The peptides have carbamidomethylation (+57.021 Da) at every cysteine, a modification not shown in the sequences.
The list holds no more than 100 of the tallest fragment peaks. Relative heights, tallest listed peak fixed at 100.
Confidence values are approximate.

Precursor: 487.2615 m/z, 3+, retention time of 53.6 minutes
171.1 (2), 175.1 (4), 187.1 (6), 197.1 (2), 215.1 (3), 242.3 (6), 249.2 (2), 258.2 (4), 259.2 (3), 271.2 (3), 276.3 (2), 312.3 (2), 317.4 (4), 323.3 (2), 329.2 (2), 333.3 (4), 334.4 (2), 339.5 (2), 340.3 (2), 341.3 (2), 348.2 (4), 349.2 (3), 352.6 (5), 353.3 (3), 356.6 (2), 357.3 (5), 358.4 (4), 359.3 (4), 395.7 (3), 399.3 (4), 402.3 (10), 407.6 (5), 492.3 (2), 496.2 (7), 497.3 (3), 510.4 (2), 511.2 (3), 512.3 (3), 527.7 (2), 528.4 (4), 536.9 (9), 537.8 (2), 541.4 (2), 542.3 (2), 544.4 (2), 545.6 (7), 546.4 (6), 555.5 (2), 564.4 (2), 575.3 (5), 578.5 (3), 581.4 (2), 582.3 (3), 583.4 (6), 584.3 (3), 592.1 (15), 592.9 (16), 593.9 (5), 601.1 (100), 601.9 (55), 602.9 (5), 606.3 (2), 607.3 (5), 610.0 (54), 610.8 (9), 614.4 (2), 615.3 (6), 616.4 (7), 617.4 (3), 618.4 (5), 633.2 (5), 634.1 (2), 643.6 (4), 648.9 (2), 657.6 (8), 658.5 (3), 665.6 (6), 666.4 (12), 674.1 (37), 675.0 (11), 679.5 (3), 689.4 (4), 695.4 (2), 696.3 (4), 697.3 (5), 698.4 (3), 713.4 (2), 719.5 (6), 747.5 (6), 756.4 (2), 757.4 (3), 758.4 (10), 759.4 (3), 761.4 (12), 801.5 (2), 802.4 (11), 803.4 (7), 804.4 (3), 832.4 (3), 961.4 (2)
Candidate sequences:
1. IKQETLNHYWK	confident
Mods: none | Theoretical neutral mass: 1458.7619 Da | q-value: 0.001 | From protein: N-succinylglutamate 5-semialdehyde dehydrogenase (B9G79_17635, A0A1Z3NCT5) | Protein's organism: Bdellovibrio bacteriovorus | Measured neutral mass: 1458.763 Da | Residues the ladder does not order: Q3-L6, N7-Y9
Interpreted peaks: 242.3 b_2+ | 333.3 y_2+ | 536.9 y_8-H2O++ | 601.1 y_9-H2O++ | 610.0 y_9++ | 657.6 b_10++ | 674.1 y_10++ | 713.4 b_6+ | 747.5 y_5+

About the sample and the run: The sample: organism: Bdellovibrio bacteriovorus; material: cells; extract: sucrose gradient top fraction (soluble cytosolic proteins); method: LTQ Orbitrap Velos, CID, 120 min stepped gradient. The digesting enzyme was trypsin. The fragmentation method was CID. Fragment tolerance: 0.5 m/z.